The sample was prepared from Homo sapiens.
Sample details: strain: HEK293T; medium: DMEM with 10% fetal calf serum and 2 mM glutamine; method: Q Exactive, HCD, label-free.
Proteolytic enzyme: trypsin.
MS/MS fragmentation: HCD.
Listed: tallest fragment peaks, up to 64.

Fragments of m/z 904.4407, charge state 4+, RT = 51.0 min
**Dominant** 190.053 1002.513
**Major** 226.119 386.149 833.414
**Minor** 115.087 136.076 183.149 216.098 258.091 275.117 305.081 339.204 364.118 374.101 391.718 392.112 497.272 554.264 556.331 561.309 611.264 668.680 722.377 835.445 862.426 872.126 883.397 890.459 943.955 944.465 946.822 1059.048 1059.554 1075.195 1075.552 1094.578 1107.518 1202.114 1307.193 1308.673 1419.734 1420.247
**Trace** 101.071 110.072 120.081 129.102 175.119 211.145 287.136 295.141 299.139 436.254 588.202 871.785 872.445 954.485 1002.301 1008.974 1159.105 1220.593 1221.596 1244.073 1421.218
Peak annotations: 175.119 y1; 556.331 y5; 391.718 y7^2; 561.309 y10^2; 833.414 y16^2; 1002.513 y19^2; 668.680 y19^3; 1059.048 y20^2; 1094.578 y21^2; 1202.114 y23^2; 1307.193 y25^2; 871.785 y25^3; 1419.734 y27^2; 946.822 y27^3; 1075.195 y30^3; 190.053 b1; 305.081 b2; 392.112 b3; 374.101 b3-18; 364.118 a3; 183.149 int PL-28; 211.145 int PL; 216.098 int SQ; 226.119 int QP; 258.091 int PC[Carbamidomethyl]; 287.136 int SQA; 339.204 int QPL; 386.149 int PC[Carbamidomethyl]Q; 436.254 int PQPL; 497.272 int PLSQA; 611.264 int PC[Carbamidomethyl]QPQ; 101.071 imm. Q; 872.126 y25^3 M+1; 1059.554 y20^2 M+1; 1420.247 y27^2 M+1
Candidate peptides:
#1 [Acetyl]-M[Oxidation]DSPC[Carbamidomethyl]QPQPLSQALPQLPGSSSEPLEPEPGRAR (0.90)
Calculated monoisotopic mass: 3613.7141 Da | Error: +5.4 ppm | Intensity explained: 77% | Bond coverage: 14 of 32 | Protein: Prolyl hydroxylase EGLN2 (EGLN2, Q96KS0) | Location: 1-33 | Order taken from the database: P4-Q6, P7-Q8, P9-L10, S11-Q12, P15-L17, P18-E23, P24-E26, P27-E28, P29-A32